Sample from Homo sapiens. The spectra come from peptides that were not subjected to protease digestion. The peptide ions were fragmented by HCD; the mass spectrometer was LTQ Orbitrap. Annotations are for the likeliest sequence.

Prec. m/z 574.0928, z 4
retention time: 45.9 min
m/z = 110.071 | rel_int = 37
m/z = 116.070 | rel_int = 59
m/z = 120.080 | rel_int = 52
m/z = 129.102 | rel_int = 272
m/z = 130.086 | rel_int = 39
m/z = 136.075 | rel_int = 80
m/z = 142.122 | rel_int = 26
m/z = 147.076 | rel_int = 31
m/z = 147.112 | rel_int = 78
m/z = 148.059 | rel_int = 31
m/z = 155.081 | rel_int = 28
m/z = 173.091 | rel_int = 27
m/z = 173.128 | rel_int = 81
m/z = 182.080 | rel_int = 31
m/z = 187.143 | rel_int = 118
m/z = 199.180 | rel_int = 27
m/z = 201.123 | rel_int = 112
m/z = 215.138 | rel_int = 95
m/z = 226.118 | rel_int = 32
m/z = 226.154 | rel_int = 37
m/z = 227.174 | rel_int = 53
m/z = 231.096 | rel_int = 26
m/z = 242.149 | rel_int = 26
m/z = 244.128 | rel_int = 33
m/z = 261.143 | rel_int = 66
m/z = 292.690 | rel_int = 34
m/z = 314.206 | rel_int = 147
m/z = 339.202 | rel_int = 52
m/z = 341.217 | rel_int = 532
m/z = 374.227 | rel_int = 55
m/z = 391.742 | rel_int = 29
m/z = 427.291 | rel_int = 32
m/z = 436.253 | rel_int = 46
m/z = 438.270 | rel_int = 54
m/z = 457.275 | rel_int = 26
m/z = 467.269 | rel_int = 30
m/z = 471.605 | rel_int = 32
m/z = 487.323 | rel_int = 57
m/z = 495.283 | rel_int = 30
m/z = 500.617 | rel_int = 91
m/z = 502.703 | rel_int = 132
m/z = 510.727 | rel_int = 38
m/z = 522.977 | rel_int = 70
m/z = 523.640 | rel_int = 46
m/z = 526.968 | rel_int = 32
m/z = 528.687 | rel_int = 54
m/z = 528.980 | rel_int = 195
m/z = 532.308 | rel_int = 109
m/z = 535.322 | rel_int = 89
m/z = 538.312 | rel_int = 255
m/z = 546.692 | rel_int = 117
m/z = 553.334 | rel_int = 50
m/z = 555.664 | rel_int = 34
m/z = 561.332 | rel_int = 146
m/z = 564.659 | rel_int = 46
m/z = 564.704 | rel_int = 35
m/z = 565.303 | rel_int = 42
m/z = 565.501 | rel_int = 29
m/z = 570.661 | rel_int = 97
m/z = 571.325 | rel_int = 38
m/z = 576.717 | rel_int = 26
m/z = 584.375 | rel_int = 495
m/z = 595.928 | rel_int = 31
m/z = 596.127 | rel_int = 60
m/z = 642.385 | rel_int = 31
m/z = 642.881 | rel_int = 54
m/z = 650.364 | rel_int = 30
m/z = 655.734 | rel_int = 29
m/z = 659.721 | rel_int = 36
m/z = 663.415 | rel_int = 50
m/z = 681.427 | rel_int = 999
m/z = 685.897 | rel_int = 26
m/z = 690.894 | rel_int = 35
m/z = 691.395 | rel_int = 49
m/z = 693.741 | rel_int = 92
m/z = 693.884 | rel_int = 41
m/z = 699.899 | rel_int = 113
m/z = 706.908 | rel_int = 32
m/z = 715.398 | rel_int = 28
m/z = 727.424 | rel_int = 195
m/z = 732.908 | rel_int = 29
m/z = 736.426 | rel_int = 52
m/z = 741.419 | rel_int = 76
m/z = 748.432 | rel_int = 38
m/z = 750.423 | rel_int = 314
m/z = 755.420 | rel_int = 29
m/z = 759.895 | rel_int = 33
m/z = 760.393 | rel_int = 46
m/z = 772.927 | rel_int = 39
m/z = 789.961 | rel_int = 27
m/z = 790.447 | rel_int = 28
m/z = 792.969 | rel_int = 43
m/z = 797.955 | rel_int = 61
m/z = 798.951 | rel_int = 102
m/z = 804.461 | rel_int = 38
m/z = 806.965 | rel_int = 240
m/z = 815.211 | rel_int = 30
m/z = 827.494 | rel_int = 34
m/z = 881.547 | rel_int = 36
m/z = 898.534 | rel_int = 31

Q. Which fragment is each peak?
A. {"129.10": "y1-H2O", "130.09": "y1-NH3", "147.11": "y1", "155.08": "internal-PG", "173.13": "internal-SL-CO", "187.14": "a2", "201.12": "internal-SL", "215.14": "b2", "242.15": "internal-GLA", "244.13": "internal-DK", "292.69": "y6++", "339.20": "internal-PGLA", "341.22": "y7++", "436.25": "internal-PPGLA", "438.27": "internal-PGLAV", "457.28": "internal-KEKA", "471.61": "b12+++", "487.32": "y5", "500.62": "b13+++", "535.32": "internal-PPGLAV", "538.31": "b14+++", "570.66": "b15+++", "584.38": "y6", "642.88": "b11++", "659.72": "b18+++", "681.43": "y7", "693.74": "y19+++", "706.91": "b12++", "715.40": "b6", "727.42": "y20+++", "741.42": "b13-H2O++", "750.42": "b13++", "797.96": "b14-H2O++", "806.97": "b14++", "881.55": "y9"}

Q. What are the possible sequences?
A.
1. ITDKEKAEKLKQSLPPGLAVK (0.99)